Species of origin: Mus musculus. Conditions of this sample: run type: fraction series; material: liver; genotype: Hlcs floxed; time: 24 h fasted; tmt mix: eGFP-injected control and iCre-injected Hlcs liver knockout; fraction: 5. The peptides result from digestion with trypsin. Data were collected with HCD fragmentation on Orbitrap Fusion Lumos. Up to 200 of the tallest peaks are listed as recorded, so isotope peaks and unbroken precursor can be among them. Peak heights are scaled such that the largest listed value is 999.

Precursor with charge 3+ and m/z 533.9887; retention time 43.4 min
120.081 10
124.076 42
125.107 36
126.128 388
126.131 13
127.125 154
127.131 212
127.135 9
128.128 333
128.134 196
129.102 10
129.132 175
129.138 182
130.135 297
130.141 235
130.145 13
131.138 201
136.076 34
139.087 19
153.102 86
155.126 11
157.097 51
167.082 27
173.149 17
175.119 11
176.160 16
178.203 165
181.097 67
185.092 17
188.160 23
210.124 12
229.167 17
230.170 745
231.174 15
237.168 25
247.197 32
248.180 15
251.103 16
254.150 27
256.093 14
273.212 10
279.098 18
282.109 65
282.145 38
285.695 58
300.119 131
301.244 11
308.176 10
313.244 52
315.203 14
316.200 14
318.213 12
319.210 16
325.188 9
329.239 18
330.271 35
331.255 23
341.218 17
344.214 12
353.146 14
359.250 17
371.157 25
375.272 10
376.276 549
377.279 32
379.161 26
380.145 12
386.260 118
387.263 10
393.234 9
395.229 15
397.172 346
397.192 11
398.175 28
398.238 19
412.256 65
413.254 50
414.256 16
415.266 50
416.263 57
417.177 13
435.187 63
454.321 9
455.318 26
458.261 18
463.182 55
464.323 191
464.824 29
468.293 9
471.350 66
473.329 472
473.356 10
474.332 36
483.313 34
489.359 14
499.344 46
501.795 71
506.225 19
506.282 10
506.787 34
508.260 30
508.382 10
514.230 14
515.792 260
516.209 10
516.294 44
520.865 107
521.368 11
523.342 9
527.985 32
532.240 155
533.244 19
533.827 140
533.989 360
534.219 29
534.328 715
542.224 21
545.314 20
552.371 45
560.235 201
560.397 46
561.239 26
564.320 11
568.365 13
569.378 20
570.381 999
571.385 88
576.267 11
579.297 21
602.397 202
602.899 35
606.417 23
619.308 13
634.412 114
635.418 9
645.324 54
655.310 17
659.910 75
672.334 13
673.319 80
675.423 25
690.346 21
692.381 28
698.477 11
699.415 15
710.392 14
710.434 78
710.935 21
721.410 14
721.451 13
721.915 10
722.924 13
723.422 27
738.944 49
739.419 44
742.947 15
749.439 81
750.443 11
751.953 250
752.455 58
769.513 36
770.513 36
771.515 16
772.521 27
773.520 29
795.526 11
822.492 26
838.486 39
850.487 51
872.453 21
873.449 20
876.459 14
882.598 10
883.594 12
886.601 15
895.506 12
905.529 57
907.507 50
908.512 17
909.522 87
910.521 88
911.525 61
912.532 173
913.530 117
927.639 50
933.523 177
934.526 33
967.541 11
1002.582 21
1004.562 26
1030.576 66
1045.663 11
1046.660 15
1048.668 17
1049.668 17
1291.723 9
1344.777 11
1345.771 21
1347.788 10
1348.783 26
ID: no peptide assigned
Precursor neutral mass: 1598.944 Da